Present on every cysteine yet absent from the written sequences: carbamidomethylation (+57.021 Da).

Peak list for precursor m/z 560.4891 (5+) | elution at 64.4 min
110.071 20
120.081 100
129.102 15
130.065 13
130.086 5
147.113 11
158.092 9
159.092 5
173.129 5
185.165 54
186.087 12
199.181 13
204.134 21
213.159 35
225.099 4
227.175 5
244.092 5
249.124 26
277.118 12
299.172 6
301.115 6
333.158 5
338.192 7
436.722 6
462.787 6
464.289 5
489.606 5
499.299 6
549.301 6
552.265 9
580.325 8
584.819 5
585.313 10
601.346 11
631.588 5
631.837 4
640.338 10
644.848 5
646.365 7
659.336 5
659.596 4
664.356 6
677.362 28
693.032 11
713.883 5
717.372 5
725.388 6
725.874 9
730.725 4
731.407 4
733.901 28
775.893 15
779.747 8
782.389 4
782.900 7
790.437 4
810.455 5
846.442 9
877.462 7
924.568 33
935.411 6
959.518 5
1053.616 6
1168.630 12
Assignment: FENAFLSHVISQHQ[+0.9840]SLLGNIRSDGK
Confidence: moderate
Competing matches: FENAFLSHVISQ[+0.9840]HQSLLGNIRSDGK [very weak]; FEN[+0.9840]AFLSHVISQHQSLLGNIRSDGK [very weak]
Taxon: Mus musculus
Peak annotations (best match): 147.113: y1 | 204.134: y2 | 338.192: y6(2+) | 846.442: y8 | 959.518: y9 | 580.325: y11(2+) | 644.848: y12(2+) | 877.462: y16(2+) | 585.313: y16(3+) | 693.032: y19(3+) | 730.725: y20(3+) | 779.747: y21(3+) | 277.118: b2 | 129.102: y1-18 | 130.086: y1-17 | 249.124: a2 | 333.158: internal NAF | 110.071: H immonium | 120.081: F immonium

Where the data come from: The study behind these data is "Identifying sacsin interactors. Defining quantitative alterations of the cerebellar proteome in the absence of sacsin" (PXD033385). Species in the dataset: Homo sapiens and Mus musculus. The sample: strain: C57BL/6; material: cerebellum; genotype: wild type; extract: whole tissue lysate (8 M urea); method: Orbitrap Exploris 480. Digestion of the proteins employed trypsin. Spectra were acquired by HCD fragmentation.